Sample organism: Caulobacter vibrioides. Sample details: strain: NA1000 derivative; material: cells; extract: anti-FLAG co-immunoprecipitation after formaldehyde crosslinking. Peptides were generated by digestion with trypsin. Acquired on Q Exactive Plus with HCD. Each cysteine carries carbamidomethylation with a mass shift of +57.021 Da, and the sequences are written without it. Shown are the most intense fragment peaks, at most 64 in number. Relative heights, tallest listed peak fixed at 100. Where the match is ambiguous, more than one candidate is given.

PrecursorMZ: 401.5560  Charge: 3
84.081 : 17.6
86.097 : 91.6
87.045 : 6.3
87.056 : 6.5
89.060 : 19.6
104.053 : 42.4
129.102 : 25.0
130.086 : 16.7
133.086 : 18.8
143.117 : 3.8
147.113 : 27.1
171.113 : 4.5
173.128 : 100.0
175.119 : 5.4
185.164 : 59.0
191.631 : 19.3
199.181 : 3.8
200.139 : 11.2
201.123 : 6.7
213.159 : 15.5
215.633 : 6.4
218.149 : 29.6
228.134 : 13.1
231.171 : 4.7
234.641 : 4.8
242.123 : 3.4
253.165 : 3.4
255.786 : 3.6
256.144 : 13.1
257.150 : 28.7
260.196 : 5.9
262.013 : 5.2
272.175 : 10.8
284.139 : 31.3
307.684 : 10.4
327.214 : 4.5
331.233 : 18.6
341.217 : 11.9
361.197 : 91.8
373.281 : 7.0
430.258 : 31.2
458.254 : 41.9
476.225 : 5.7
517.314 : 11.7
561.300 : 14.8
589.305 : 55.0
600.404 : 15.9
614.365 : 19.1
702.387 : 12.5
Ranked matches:
- LRGMMPWIAK (0.99)
Mods: none
Theoretical neutral mass: 1201.6464 Da
Precursor mass error: -0.2 ppm
Matched intensity: 47%
Bond coverage: 7 of 9
Source protein: Ketol-acid reductoisomerase (NADP(+)) (ilvC, B8GXW2)
Observed mass: 1201.646 Da
Residues the ladder does not order: L1-G3
Explained peaks: Imm-L/I 86.097, b5 589.305, Imm-M 104.053, b4 458.254, a4 430.258, y2 218.149, y1 147.113, y1-H2O 129.102, y5 614.365, y3 331.233, Imm-K-NH3 84.081, y1-NH3 130.086, a5 561.300, y4 517.314, y2-H2O 200.139, y5 2+ 307.684, y2-NH3 201.123, b3 327.214, b2-NH3 253.165